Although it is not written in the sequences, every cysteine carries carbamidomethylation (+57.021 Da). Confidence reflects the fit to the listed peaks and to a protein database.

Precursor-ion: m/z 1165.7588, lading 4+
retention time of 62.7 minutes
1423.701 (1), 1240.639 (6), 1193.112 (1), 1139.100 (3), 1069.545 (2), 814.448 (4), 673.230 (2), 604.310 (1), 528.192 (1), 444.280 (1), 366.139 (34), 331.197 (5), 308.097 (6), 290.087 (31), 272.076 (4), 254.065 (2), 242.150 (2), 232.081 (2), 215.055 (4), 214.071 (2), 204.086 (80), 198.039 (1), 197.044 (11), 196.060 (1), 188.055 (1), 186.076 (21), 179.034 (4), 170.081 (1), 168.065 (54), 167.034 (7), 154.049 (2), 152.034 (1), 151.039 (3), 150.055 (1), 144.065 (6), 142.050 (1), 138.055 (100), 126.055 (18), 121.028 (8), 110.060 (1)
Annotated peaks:
mz,ion
331.197,y3 +PSK
444.280,y4 +L
604.310,y5 +C
814.448,y7 +PI
242.150,b2 +LQ
138.055,oxonium HexNAc fragment
144.065,oxonium HexNAc fragment
168.065,oxonium HexNAc-2H2O
186.076,oxonium HexNAc-H2O
204.086,oxonium HexNAc
290.087,oxonium NeuGc-H2O
308.097,oxonium NeuGc
366.139,oxonium HexHexNAc
528.192,oxonium Hex2HexNAc
1139.100,Y0^2+
1240.639,Y1^2+
Suggested sequence: LQTPLNYTEFQKPICLPSK, glycosylated (about 2383 Da of glycan, composition uncertain) (90%)
Neutral mass: 4659.006 Da

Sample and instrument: Origin (species): Mus musculus. The sample: strain: CD1; material: plasma; extract: heparin-bound fraction; health: normal pancreas. The digestion used trypsin. The mass spectrometer used for acquisition was Q Exactive.